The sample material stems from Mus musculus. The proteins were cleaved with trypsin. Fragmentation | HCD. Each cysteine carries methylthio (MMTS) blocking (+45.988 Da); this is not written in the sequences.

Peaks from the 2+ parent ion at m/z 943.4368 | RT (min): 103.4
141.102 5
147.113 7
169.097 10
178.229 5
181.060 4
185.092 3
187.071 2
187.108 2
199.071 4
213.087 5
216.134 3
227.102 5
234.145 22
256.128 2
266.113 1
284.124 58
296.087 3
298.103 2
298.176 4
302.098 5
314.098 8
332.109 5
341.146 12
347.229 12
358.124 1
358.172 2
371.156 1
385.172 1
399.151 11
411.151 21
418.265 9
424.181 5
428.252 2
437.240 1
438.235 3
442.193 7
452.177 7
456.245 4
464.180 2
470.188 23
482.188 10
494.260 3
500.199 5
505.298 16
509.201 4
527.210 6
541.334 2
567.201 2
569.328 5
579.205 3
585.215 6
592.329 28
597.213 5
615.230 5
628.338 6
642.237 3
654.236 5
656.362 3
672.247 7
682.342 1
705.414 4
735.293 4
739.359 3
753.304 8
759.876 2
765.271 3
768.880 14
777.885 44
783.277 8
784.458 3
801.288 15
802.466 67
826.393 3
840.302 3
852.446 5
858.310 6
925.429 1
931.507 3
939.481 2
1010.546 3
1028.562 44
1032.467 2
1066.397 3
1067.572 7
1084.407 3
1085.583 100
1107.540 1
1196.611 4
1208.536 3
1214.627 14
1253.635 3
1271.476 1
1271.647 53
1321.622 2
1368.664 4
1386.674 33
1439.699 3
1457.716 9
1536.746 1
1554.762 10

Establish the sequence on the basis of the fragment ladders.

Taking the precursor at m/z 943.4368 with its charge of 2+, we get a neutral mass of 1884.859 Da.

y ladder, starting at 19.018 for water plus a proton, read from the C-terminus:
y1 147.113: +128.095 = K
y2 234.145: +87.032 = S
y3 347.229: +113.084 = L/I
y4 418.265: +71.036 = A
y5 505.298: +87.033 = S
y6 592.329: +87.031 = S
y7 705.414: +113.085 = L/I
y8 802.466: +97.052 = P
y9 931.507: +129.041 = E
y10 1028.562: +97.055 = P
y11 1085.583: +57.021 = G
y12 1214.627: +129.044 = E
y13 1271.647: +57.020 = G
y14 1386.674: +115.027 = D
y15 1457.716: +71.042 = A
y16 1554.762: +97.046 = P
The gap from the last y ion to the whole peptide (MH+) is 331.10, which corresponds to a stretch that the mass alone does not identify

b-ion series, N-terminus onward, starting at 1.007 (a proton):
b(n) 332.109: +331.102 = a stretch that the mass alone does not identify
b(n) 500.199: +168.090 = possibly A + P (order not shown)
b(n) 615.230: +115.031 = D
b(n) 672.247: +57.017 = G
b(n) 801.288: +129.041 = E
b(n) 858.310: +57.022 = G
b(n) 1084.407: +226.097 = possibly E + P (order not shown)

Putting the steps together: [331.102]PADGEGPEPLSSALSK. This is not a full sequence. Read L as L or I.

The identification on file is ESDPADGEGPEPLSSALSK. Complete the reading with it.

ESD weighs 331.102, for the gap of 331.102.
Calculated mass 1884.859 Da; observed 1884.859 Da.

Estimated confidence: 99%
Labelled peaks:
147.113  y(1)
234.145  y(2)
347.229  y(3)
418.265  y(4)
505.298  y(5)
592.329  y(6)
705.414  y(7)
802.466  y(8)
931.507  y(9)
1028.562  y(10)
1085.583  y(11)
1214.627  y(12)
1271.647  y(13)
1386.674  y(14)
1457.716  y(15)
1554.762  y(16)
777.885  y(16)++
332.109  b(3)
500.199  b(5)
615.230  b(6)
672.247  b(7)
801.288  b(8)
858.310  b(9)
1084.407  b(11)
216.134  y(2)-H2O
784.458  y(8)-H2O
1010.546  y(10)-H2O
1067.572  y(11)-H2O
1196.611  y(12)-H2O
1253.635  y(13)-H2O
1368.664  y(14)-H2O
1439.699  y(15)-H2O
1536.746  y(16)-H2O
768.880  y(16)-H2O++
826.393  y(17)-H2O++
199.071  b(2)-H2O
314.098  b(3)-H2O
411.151  b(4)-H2O
482.188  b(5)-H2O
597.213  b(6)-H2O
654.236  b(7)-H2O
783.277  b(8)-H2O
840.302  b(9)-H2O
1066.397  b(11)-H2O
141.102  PA-CO internal
169.097  PA internal
185.092  DP-CO internal
187.071  AD internal
213.087  DP internal
227.102  PE internal
284.124  DPA internal
298.176  PLS internal
302.098  DGE internal
341.146  PADG internal
371.156  SDPA internal
399.151  DPAD internal
437.240  PEPL internal
456.245  PLSSA internal
470.188  PADGE internal
527.210  PADGEG internal
569.328  PLSSAL internal